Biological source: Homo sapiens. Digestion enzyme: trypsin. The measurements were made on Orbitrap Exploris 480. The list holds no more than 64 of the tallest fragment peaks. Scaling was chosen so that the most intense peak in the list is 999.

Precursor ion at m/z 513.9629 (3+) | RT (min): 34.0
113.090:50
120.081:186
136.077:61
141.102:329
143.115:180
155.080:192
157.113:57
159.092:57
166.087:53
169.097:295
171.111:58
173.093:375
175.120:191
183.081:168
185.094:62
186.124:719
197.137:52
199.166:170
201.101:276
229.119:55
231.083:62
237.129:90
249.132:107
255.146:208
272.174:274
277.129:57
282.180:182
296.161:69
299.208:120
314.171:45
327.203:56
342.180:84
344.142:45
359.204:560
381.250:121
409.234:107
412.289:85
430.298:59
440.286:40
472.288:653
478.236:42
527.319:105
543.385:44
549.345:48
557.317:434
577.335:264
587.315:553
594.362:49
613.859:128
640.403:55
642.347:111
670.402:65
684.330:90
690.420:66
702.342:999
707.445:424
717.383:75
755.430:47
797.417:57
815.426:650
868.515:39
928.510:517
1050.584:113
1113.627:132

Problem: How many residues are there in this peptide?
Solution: 13 residues.

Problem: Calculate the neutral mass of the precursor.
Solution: 1538.867 Da, from (m/z − 1.00728) × 3.

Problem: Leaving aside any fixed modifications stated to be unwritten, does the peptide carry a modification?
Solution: Yes, the peptide has carbamidomethylation on K5.

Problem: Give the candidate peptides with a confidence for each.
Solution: EALIK(+57.02)ILDDLSPR
Conf.: high, 90%
Competing matches: n/a

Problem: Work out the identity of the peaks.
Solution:
173.093	a2
175.120	y1
185.094	internal SP
229.119	internal LD
255.146	y2-NH3
272.174	y2
296.161	b3-H2O
299.208	internal IK(+57.02)
314.171	b3
342.180	y3-NH3
344.142	internal LDD
359.204	y3
412.289	internal LIK(+57.02)
472.288	y4
527.319	internal K(+57.02)ILD
557.317	y9^2+
587.315	y5
594.362	b5-H2O
613.859	y10^2+
670.402	y11^2+
684.330	y6-H2O
702.342	y6
707.445	b6-H2O
797.417	y7-H2O
815.426	y7
928.510	y8
1050.584	b9-H2O
1113.627	y9

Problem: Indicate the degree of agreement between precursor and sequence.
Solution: From the calculated m/z, 513.9629, an error of 0.0 ppm follows.

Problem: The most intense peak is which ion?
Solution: The signal at m/z 702.342 corresponds to y6, namely the last 6 residues (DDLSPR), charge 1+.

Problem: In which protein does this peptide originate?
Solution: Inter-alpha-trypsin inhibitor heavy chain H4 (ITIH4, Q14624), residues 295 to 307.